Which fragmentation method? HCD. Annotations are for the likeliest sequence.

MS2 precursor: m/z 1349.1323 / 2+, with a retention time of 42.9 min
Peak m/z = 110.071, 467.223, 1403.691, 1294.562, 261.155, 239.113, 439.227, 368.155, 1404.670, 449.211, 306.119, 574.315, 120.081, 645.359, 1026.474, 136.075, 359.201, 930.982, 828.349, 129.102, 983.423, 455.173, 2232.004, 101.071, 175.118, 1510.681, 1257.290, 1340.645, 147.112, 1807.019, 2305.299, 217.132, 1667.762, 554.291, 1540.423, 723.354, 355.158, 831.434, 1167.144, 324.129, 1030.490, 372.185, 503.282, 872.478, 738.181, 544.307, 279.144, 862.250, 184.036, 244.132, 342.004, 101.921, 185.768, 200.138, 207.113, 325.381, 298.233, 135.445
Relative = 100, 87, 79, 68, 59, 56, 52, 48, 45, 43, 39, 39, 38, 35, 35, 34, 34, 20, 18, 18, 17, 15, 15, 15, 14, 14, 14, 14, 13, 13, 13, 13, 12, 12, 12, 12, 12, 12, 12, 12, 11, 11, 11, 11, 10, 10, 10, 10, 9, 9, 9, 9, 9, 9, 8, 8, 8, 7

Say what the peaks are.
y1 at 147.112, y2 at 261.155, y4 at 503.282, y5 at 574.315, y6 at 645.359, y7 at 831.434, y12 at 1403.691, b2 at 239.113, b3 at 368.155, b4 at 467.223, b9 at 983.423, b12 at 1294.562, y1-H2O at 129.102, y3-H2O at 372.185, b4-H2O at 449.211, a4 at 439.227, imm. Q at 101.071, imm. H at 110.071, imm. F at 120.081

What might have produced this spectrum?
HTEVPTGTC[Carbamidomethyl]PVDPFEAQWAALENK
Confidence: very high
Other contenders: n/a

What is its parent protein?
Protein numb homolog (NUMB, P49757), residues 603 to 626.

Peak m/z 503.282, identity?
The ion y4 gives the peak at m/z 503.282; it corresponds to the last 4 residues (LENK), charge 1+.

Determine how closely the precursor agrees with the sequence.
The m/z should be 1349.1343 in theory, so the error is -1.5 ppm.